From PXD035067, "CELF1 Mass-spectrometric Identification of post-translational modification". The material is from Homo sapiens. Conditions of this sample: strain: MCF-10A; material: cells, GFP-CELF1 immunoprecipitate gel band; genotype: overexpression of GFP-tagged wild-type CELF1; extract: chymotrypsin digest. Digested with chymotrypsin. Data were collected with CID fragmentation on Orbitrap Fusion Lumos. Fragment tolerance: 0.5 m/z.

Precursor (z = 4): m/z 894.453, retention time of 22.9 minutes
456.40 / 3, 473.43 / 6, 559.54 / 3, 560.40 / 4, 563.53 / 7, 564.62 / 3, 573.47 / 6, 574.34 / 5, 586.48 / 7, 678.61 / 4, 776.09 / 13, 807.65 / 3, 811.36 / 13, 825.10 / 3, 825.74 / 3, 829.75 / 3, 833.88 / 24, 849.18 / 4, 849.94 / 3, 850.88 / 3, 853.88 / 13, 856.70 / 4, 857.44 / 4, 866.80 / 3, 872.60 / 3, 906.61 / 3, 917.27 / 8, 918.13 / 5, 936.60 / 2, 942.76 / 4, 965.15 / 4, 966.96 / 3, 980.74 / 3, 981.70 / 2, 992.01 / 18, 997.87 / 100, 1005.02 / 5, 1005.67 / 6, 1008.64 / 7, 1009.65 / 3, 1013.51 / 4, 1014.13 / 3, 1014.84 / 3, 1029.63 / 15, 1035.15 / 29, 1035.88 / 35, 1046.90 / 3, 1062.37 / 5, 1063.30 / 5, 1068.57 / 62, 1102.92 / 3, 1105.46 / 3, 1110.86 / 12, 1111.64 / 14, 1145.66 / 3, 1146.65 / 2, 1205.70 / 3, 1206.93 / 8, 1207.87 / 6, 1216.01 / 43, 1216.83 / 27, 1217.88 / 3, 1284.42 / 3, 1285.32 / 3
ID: NMKVLPGMHHPIQMKPADSEKNNAVEDRKLF, probability 0.99
Mods: none
Explained intensity: 24%
Bond coverage: 9 of 30
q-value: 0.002
Protein: CUGBP Elav-like family member 1 (CELF1, Q92879)
Taxon: Homo sapiens
Measured neutral mass: 3573.783 Da
Residues whose order the peaks leave open: N1-V4, P6-H9, P11-K15, P16-K21, N22-A24, E26-D27, R28-F31
Peak assignments: 473.43 is b4; 563.53 is y4; 564.62 is y4 isotope; 586.48 is b5; 807.65 is y6; 906.61 is y7; 917.27 is y16++; 1008.64 is b9; 1009.65 is b9 isotope; 1035.15 is y27+++; 1110.86 is y19++ or y29+++; 1145.66 is b10; 1146.65 is b10 isotope; 1205.70 is y10; 1206.93 is y21-H2O++; 1216.01 is y21++; 1284.42 is y22++